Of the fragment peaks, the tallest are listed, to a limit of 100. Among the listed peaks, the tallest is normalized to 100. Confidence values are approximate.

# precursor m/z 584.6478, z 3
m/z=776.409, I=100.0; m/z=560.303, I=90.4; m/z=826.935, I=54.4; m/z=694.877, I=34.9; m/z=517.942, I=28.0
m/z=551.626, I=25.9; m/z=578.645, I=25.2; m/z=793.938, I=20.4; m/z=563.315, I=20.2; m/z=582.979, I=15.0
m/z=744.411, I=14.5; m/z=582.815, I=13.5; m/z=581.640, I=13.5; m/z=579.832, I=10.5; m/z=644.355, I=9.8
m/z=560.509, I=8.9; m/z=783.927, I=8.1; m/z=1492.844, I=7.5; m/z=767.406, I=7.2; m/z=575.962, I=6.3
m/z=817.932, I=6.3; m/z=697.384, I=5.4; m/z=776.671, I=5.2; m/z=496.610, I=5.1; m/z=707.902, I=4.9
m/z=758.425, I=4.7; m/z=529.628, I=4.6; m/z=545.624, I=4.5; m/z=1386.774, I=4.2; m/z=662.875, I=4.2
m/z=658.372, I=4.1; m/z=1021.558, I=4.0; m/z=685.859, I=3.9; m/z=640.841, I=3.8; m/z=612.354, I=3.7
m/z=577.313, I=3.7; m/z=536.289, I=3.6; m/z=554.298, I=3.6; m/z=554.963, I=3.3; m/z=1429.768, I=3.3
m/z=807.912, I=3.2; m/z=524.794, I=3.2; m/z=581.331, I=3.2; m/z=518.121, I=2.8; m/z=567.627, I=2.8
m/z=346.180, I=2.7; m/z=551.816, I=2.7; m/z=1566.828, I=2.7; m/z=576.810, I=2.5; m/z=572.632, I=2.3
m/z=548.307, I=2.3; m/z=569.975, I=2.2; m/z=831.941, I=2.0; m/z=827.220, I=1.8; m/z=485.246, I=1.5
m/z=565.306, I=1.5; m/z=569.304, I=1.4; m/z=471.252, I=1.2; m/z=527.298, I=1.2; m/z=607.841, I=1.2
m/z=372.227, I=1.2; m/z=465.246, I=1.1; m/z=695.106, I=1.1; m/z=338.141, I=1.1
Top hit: VTYTEHAKRKTVTAM(+15.99) [firm, 99%]
Modifications: oxidation on M15
Monoisotopic mass: 1750.9036 Da
Precursor mass error: +10.2 ppm
Share of listed intensity explained: 59%
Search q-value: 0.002
Neutral mass: 1750.922 Da
Order taken from the database: H6-K10
Peak identities:
* 776.409 = y13^2
* 826.935 = y14^2
* 694.877 = y12^2
* 517.942 = y13^3
* 551.626 = y14^3
* 578.645 = precursor-18^3
* 793.938 = b14^2
* 563.315 = precursor-64^3
* 744.411 = y13-64^2
* 579.832 = y10^2
* 644.355 = y11^2
* 767.406 = y13-18^2
* 817.932 = y14-18^2
* 707.902 = b12^2
* 758.425 = b13^2
* 662.875 = y12-64^2
* 658.372 = b11^2
* 612.354 = y11-64^2
* 346.180 = b3-18
* 607.841 = b10^2
* 465.246 = b4
* 338.141 = y3

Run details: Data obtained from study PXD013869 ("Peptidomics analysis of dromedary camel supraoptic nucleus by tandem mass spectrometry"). Sample from Camelus dromedarius. Seasonal peptidomics of the dromedary camel supraoptic nucleus, part of a study linking hypothalamo-neurohypophyseal system adaptation to summer dehydration. Tissue extracts from summer (n=3) and winter (n=4) animals were pooled by season, fractionated by HPLC, and peptide-containing fractions were characterized by LC-MS/MS for qualitative comparison. Experimental condition: run type: fraction series; material: supraoptic nucleus; setting: summer; extract: aqueous 2,5-dihydroxybenzoic acid extract, C18 HPLC fraction. These are peptides measured without any protease digest. Analysis was carried out on impact HD.